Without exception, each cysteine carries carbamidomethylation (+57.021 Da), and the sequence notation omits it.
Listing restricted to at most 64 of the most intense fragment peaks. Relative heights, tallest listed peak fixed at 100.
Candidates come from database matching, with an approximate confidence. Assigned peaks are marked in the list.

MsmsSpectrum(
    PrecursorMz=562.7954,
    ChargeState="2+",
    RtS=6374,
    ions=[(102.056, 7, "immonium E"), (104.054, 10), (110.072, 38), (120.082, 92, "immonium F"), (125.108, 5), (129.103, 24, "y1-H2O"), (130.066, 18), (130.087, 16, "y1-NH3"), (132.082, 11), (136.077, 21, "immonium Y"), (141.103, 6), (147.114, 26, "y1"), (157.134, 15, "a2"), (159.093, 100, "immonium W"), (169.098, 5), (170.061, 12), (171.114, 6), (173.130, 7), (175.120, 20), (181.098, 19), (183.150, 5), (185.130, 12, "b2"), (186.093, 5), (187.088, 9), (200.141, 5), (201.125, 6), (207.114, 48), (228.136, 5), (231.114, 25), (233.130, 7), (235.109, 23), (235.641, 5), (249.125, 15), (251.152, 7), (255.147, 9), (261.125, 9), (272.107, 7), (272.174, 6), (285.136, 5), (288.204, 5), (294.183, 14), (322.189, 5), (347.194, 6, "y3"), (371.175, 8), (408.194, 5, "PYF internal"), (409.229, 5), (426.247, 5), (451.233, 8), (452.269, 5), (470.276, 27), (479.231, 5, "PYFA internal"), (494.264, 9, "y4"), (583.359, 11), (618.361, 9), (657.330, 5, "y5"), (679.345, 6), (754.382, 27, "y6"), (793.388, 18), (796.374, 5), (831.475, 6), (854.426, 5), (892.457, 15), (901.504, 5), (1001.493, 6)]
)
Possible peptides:
1. LAWPYFAEK [0.99]
Elemental formula: C57H77N11O13 | Calculated monoisotopic mass: 1123.5702 Da | Matched intensity: 42% | Cleavages seen: 6 of 8 | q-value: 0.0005 | Protein: Peroxisomal hydratase-dehydrogenase-epimerase (FOX2, A0A1D8PJ13) | Order taken from the database: L1-A2, A7-E8

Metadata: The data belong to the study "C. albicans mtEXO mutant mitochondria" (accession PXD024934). The sample was sourced from Candida albicans. The protease used was trypsin. These are HCD spectra acquired on LTQ Orbitrap Elite.